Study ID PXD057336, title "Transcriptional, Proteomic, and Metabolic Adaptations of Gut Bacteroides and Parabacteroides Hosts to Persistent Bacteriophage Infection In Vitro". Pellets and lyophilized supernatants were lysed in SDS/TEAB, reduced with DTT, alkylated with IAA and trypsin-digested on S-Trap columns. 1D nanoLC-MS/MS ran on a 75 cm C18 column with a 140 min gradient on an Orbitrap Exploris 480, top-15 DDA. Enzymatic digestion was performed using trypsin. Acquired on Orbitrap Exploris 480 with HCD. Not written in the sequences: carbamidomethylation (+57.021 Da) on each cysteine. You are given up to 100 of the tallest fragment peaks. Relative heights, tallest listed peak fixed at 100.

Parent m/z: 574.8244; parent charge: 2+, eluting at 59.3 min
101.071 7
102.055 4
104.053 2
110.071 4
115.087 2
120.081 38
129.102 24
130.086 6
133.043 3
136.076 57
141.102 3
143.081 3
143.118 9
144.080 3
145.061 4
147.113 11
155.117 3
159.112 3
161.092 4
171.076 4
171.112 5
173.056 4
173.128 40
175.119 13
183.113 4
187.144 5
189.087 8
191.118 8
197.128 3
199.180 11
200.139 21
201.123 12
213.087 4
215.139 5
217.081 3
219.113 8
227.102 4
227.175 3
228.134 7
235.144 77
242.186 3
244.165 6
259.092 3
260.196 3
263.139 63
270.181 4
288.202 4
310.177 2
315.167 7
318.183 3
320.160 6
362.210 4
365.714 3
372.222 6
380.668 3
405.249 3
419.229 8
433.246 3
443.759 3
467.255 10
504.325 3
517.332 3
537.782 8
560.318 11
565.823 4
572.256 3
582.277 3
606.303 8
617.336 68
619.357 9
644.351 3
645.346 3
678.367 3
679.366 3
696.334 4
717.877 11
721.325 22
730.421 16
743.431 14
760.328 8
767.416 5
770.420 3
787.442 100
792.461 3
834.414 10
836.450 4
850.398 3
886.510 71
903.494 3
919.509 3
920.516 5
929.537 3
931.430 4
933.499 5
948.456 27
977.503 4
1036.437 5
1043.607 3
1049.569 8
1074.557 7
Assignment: VYVGIGGQSLR (99%)
Modifications: none | Theoretical neutral mass: 1147.6350 Da | Error: -0.6 ppm | Matched intensity: 57% | Bond coverage: 8 of 10 | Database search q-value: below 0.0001 | Neutral mass: 1147.634 Da | Residues whose order the peaks leave open: G7-S9
Peak labels:
- 101.07: imm Q
- 136.08: imm Y
- 143.12: internal GI-CO
- 171.11: internal GI
- 173.13: internal SL-CO
- 175.12: y1
- 183.11: internal SL-H2O
- 201.12: internal SL
- 228.13: internal GIG
- 235.14: a2
- 263.14: b2
- 270.18: internal VGI
- 288.20: y2
- 320.16: internal YVG
- 362.21: b3
- 365.71: y7 2+
- 419.23: b4
- 433.25: internal YVGI
- 443.76: y9 2+
- 560.32: y5
- 565.82: precursor-H2O 2+
- 617.34: y6
- 730.42: y7
- 770.42: y8-NH3
- 787.44: y8
- 886.51: y9
- 1049.57: y10